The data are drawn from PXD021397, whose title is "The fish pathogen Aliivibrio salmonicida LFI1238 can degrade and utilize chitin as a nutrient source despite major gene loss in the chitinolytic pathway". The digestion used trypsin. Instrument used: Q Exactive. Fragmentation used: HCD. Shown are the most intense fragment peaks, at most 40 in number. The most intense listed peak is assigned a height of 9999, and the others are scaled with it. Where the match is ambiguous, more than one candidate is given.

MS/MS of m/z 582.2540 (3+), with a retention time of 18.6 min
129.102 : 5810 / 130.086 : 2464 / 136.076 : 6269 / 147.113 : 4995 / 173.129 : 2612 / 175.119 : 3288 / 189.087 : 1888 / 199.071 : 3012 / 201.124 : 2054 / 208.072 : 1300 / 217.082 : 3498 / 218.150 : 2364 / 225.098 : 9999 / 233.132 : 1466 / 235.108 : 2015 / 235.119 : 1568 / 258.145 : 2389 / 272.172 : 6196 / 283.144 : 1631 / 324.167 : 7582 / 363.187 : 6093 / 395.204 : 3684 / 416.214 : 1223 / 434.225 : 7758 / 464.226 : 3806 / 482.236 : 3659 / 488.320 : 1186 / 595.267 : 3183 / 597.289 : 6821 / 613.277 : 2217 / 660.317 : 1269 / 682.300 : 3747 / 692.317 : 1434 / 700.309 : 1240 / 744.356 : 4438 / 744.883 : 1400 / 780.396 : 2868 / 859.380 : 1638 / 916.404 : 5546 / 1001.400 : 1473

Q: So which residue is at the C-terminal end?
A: It is lysine (K).

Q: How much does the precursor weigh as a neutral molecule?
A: Evaluating 3 × (m/z − 1.00728) gives 1743.740 Da.

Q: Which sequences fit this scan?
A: SHVASMSEGDFYASEK [0.99]

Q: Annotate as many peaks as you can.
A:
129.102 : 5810 y1-18 / 130.086 : 2464 y1-17 / 136.076 : 6269 Imm-Y / 147.113 : 4995 y1 / 173.129 : 2612 ? / 175.119 : 3288 ? / 189.087 : 1888 int SE-28 / 199.071 : 3012 int SE-18 / 201.124 : 2054 ? / 208.072 : 1300 ? / 217.082 : 3498 int SE / 218.150 : 2364 ? / 225.098 : 9999 b2 / 233.132 : 1466 ? / 235.108 : 2015 int YA / 235.119 : 1568 ? / 258.145 : 2389 y2-18 / 272.172 : 6196 ? / 283.144 : 1631 ? / 324.167 : 7582 b3 / 363.187 : 6093 y3 / 395.204 : 3684 b4 / 416.214 : 1223 y4-18 / 434.225 : 7758 y4 / 464.226 : 3806 b5-18 / 482.236 : 3659 b5 / 488.320 : 1186 ? / 595.267 : 3183 b6-18 / 597.289 : 6821 y5 / 613.277 : 2217 b6 / 660.317 : 1269 ? / 682.300 : 3747 b7-18 / 692.317 : 1434 ? / 700.309 : 1240 b7 / 744.356 : 4438 y6 / 744.883 : 1400 ? / 780.396 : 2868 ? / 859.380 : 1638 y7 / 916.404 : 5546 y8 / 1001.400 : 1473 b10